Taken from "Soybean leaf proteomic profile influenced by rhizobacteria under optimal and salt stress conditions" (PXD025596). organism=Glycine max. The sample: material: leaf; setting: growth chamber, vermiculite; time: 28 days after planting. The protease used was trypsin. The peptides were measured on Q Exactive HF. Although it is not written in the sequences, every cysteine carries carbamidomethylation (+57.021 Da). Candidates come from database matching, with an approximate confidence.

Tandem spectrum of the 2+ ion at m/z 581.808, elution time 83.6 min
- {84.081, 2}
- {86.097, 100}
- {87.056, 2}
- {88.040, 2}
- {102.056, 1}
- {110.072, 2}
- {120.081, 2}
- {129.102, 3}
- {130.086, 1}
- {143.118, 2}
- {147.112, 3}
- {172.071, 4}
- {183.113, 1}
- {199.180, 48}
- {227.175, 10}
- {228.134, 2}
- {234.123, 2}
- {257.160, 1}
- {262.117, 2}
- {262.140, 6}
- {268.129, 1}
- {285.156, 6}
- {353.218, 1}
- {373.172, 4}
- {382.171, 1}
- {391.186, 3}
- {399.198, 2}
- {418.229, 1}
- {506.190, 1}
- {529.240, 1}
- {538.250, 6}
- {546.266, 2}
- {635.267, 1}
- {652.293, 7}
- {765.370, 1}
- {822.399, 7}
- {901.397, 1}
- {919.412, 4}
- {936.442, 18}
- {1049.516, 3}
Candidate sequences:
1. IINGLNFEDK, high
Chemical formula: C52H83N13O17
Theoretical neutral mass: 1161.6030 Da
Bonds covered: 9 of 9
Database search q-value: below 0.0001
Precursor neutral mass: 1161.601 Da
Annotated peaks:
- {84.081, 2} (immonium K-NH3)
- {86.097, 100} (immonium L/I)
- {87.056, 2} (immonium N)
- {88.040, 2} (immonium D)
- {102.056, 1} (immonium E)
- {110.072, 2} (?)
- {120.081, 2} (immonium F)
- {129.102, 3} (y1-H2O)
- {130.086, 1} (y1-NH3)
- {143.118, 2} (?)
- {147.112, 3} (y1)
- {172.071, 4} (int(NG))
- {183.113, 1} (?)
- {199.180, 48} (a2)
- {227.175, 10} (b2)
- {228.134, 2} (int(IN))
- {234.123, 2} (int(NF-CO))
- {257.160, 1} (?)
- {262.117, 2} (int(NF))
- {262.140, 6} (y2)
- {268.129, 1} (?)
- {285.156, 6} (int(ING))
- {353.218, 1} (?)
- {373.172, 4} (y3-H2O)
- {382.171, 1} (?)
- {391.186, 3} (y3)
- {399.198, 2} (int(NGLN))
- {418.229, 1} (?)
- {506.190, 1} (int(NFED))
- {529.240, 1} (?)
- {538.250, 6} (y4)
- {546.266, 2} (?)
- {635.267, 1} (y5-NH3)
- {652.293, 7} (y5)
- {765.370, 1} (y6)
- {822.399, 7} (y7)
- {901.397, 1} (?)
- {919.412, 4} (y8-NH3)
- {936.442, 18} (y8)
- {1049.516, 3} (y9)